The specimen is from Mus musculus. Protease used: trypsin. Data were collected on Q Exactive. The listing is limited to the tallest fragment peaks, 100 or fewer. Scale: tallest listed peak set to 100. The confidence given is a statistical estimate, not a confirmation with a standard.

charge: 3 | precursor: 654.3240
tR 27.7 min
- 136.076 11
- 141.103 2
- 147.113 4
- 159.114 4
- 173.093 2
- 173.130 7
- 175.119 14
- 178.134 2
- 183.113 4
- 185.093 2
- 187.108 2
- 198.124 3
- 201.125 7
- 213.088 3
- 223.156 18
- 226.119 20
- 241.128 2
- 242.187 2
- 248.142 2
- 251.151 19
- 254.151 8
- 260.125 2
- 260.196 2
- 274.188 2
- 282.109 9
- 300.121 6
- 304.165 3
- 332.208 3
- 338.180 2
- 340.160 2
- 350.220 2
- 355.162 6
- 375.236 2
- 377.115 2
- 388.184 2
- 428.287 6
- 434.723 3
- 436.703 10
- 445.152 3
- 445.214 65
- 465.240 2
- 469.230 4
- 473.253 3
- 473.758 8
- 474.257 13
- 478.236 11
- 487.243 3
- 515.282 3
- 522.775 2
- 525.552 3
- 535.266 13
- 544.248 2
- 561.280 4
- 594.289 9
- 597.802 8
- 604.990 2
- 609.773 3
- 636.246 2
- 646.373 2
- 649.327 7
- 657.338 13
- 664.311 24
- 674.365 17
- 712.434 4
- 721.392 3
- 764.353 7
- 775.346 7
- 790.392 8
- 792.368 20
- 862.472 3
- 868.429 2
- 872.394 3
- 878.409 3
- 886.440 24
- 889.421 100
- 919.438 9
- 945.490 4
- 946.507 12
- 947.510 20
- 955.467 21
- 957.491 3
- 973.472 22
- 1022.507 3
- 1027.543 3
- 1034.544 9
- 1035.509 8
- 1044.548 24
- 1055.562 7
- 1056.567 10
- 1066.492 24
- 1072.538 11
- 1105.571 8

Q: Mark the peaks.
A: 175.119 (y1), 274.188 (y2), 375.236 (y3), 535.266 (y4), 664.311 (y5), 792.368 (y6), 889.421 (y7), 445.214 (y7++), 561.280 (b4), 674.365 (b5), 886.440 (b7), 973.472 (b8), 487.243 (b8++), 1072.538 (b9), 649.327 (b11++), 775.346 (y6-NH3), 872.394 (y7-NH3), 436.703 (y7-NH3++), 544.248 (b4-NH3), 657.338 (b5-NH3), 868.429 (b7-H2O), 434.723 (b7-H2O++), 955.467 (b8-H2O), 478.236 (b8-H2O++), 248.142 (a2), 646.373 (a5), 1044.548 (a9), 159.114 (internal SV-CO), 173.130 (internal TV-CO), 183.113 (internal TV-H2O), 185.093 (internal PD-CO), 187.108 (internal SV), 198.124 (internal PQ-CO), 201.125 (internal TV), 213.088 (internal PD), 226.119 (internal PQ), 282.109 (internal PDS-H2O), 300.121 (internal PDS), 355.162 (internal PQE)

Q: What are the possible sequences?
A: QFRELPDSVPQEC(cam)TVR (prob. 0.99)

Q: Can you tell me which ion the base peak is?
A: Ion y7 is the peak at m/z 889.421: the last 7 residues (PQECTVR), charge 1+.

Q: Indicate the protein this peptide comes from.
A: Myoferlin (Myof, Q69ZN7), residues 1528 to 1543.

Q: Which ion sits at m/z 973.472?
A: mz=973.472; ion=b8; description=the first 8 residues (QFRELPDS), charge 1+